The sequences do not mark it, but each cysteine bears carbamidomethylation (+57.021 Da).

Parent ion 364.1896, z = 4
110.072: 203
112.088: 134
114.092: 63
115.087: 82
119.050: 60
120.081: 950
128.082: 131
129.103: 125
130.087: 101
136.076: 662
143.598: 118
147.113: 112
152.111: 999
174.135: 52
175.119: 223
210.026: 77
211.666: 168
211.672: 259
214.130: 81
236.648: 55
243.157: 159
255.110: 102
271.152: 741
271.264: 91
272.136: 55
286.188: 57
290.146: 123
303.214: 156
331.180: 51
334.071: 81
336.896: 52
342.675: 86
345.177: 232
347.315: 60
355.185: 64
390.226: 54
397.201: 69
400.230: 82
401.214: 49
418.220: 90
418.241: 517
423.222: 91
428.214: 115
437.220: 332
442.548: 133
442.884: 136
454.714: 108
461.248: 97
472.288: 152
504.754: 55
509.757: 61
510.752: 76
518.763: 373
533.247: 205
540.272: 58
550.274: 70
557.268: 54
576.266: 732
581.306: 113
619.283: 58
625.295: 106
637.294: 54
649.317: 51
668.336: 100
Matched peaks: 112.088 [imm. R-NH3], 120.081 [imm. F], 129.103 [y1-H2O], 130.087 [y1-NH3], 136.076 [imm. Y], 143.598 [y2-NH3 2+], 147.113 [y1], 152.111 [y2 2+], 214.130 [b2], 243.157 [a3], 271.152 [b3], 272.136 [internal-DR], 286.188 [y2-NH3], 303.214 [y2], 345.177 [b6 2+], 390.226 [a4], 400.230 [y3-H2O], 401.214 [y3-NH3], 418.220 [b4], 418.241 [y3], 428.214 [b8-H2O 2+], 437.220 [b8 2+], 461.248 [y7 2+], 509.757 [y8-H2O 2+], 518.763 [y8 2+], 533.247 [b5], 576.266 [b10 2+], 581.306 [y4], 619.283 [internal-PSYDR], 649.317 [y11 2+], 668.336 [y5]
Interpretation: RGGFDRPSYDRK, high
Mods: none
Chemical formula: C62H96N22O19
Precursor error: +4.9 ppm
Matched intensity: 70%
Source protein: YLP motif-containing protein 1 (YLPM1, P49750)
Protein positions: 1758-1769
Organism: Homo sapiens

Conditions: The origin of the sample is Homo sapiens. The sample: strain: U2OS; material: cells; extract: SUMO-modified peptides enriched; method: Q Exactive HF, fractionated; fraction: fraction 5. Peptides were generated by digestion with trypsin. The fragments were produced by HCD.